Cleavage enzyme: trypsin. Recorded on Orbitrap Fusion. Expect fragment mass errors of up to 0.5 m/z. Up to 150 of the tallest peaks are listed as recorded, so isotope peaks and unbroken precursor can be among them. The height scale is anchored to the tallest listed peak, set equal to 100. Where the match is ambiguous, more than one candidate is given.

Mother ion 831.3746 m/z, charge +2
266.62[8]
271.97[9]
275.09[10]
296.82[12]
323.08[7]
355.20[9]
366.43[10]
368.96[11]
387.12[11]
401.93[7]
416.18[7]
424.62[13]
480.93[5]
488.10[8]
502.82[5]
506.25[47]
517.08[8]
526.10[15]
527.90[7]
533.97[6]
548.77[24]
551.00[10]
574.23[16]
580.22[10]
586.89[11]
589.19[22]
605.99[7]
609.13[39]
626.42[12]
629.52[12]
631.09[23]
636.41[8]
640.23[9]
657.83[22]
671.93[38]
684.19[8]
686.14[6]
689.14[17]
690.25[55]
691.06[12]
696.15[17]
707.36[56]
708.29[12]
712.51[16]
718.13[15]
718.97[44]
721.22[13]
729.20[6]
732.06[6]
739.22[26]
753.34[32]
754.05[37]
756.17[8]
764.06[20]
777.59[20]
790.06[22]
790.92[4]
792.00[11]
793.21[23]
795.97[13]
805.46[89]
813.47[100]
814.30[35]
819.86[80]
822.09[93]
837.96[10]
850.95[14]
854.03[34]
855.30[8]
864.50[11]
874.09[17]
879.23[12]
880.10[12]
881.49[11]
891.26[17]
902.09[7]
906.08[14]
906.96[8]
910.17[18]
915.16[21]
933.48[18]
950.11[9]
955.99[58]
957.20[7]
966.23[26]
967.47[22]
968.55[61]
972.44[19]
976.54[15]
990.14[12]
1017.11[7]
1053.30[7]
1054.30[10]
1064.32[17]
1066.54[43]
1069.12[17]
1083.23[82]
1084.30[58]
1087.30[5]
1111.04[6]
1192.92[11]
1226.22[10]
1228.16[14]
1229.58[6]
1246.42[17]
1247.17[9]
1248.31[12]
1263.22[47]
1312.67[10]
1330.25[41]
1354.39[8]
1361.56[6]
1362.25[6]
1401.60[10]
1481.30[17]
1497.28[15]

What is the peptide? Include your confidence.
SDVNYQTTGSGGYGQK (secure, 99%)

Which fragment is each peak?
[(275.09, "y2"), (416.18, "b4"), (551.00, "a5"), (609.13, "y6"), (689.14, "b6-H2O"), (690.25, "b6-NH3"), (691.06, "b6-NH3 13C"), (696.15, "y7"), (707.36, "b6"), (708.29, "b6 13C"), (753.34, "y8"), (790.06, "b7-H2O"), (790.92, "b7-H2O 13C"), (822.09, "prec-H2O^2"), (854.03, "y9"), (891.26, "b8-H2O"), (966.23, "b9"), (1053.30, "b10"), (1083.23, "y11"), (1084.30, "y11 13C"), (1229.58, "y12-NH3"), (1246.42, "y12"), (1330.25, "b13")]

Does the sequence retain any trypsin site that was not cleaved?
No.

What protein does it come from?
Glycine-rich protein (KP509_13G023800, A0A8T2TGA5), residues 46 to 61.

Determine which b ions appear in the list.
b4, b6, b9, b10 and b13.